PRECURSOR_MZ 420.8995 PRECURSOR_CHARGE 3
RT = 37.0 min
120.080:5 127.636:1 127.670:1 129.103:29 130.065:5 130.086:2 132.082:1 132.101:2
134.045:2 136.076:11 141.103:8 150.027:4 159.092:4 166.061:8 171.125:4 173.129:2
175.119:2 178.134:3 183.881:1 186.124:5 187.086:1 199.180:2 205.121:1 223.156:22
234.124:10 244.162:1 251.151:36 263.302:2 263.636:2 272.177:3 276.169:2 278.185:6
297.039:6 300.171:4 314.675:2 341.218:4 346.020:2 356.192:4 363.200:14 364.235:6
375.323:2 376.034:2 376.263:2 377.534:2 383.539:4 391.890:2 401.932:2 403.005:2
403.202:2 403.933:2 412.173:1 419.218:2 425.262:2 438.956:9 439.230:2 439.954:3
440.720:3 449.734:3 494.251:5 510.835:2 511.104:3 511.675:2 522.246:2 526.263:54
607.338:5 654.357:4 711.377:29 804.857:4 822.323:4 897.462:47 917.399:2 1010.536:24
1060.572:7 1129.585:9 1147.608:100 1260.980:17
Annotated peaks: 136.076 [immonium Y] | 159.092 [immonium W] | 186.124 [int(GK)] | 223.156 [a2] | 251.151 [b2] | 263.636 [y4++] | 272.177 [int(IW-CO)] | 300.171 [int(IW)] | 356.192 [y6++] | 363.200 [y3] | 364.235 [b3] | 440.720 [y7-NH3++] | 494.251 [int(HIWG)] | 526.263 [y4] | 607.338 [b5] | 654.357 [y5] | 711.377 [y6] | 897.462 [y7] | 1010.536 [y8] | 1129.585 [y9-H2O] | 1147.608 [y9]
Top hit: LHIWGKYTRS (confidence 0.99)
Modified residues: none | Calculated mass: 1259.6775 Da | Precursor error: -0.6 ppm | Cleavages seen: 7 of 9 | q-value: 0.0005 | From protein: Protein transport protein Sec61 subunit beta (SEC61B, P60468) | Protein positions: 87-96 | Measured neutral mass: 1259.677 Da | Residues the ladder does not order: T8-S10

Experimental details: Derived from Homo sapiens. Immunopeptidomics of patient-derived diffuse intrinsic pontine glioma (DIPG) cell lines to find HLA class I-presented peptide targets for immunotherapy. Four HLA-A*02:01-positive cell lines were lysed and HLA complexes captured sequentially, first with the anti-HLA-A2 antibody BB7.2, then with the pan class I antibody W6/32, giving one run per antibody per line. These are peptides measured without any protease digest.